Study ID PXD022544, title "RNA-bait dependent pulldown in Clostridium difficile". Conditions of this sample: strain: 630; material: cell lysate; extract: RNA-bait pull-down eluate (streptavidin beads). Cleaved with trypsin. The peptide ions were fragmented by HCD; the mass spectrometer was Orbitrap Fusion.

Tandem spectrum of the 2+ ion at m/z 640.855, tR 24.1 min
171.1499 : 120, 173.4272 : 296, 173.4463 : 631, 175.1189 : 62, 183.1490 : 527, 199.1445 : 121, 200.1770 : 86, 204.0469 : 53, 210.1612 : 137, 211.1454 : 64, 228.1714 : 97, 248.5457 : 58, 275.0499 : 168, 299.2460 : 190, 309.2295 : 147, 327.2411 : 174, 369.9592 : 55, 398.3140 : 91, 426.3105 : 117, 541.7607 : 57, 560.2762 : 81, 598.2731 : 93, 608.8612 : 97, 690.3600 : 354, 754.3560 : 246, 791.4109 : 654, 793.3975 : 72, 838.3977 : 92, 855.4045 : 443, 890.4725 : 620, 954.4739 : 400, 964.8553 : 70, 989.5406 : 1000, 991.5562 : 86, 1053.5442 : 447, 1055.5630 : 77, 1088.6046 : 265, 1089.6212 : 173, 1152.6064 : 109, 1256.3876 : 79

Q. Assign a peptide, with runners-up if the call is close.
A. KVVVTGVEM(ox)FR
Conf.: 99%
Competing matches: n/a

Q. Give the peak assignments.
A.
989.5406 → y9-CH4SO+
791.4109 → y7-CH4SO+
890.4725 → y8-CH4SO+
1053.5442 → y9+
855.4045 → y7+
954.4739 → y8+
690.3600 → y6-CH4SO+
754.3560 → y6+
299.2460 → a3+
327.2411 → b3+
309.2295 → b3-H2O+
210.1612 → b2-H2O+
426.3105 → b4+
1152.6064 → y10+
608.8612 → parent-CH4SO++
228.1714 → b2+
598.2731 → y4+
398.3140 → a4+
200.1770 → a2+
211.1454 → b2-NH3+
175.1189 → y1+

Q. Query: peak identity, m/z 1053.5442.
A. The ion y9+ gives the peak at m/z 1053.5442; it corresponds to the last 9 residues (VVTGVEMFR), charge 1+.

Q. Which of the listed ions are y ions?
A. y1, y4, y6, y7, y8, y9 and y10.

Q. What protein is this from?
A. Elongation factor Tu (tuf1, Q18CE4), residues 256 to 266.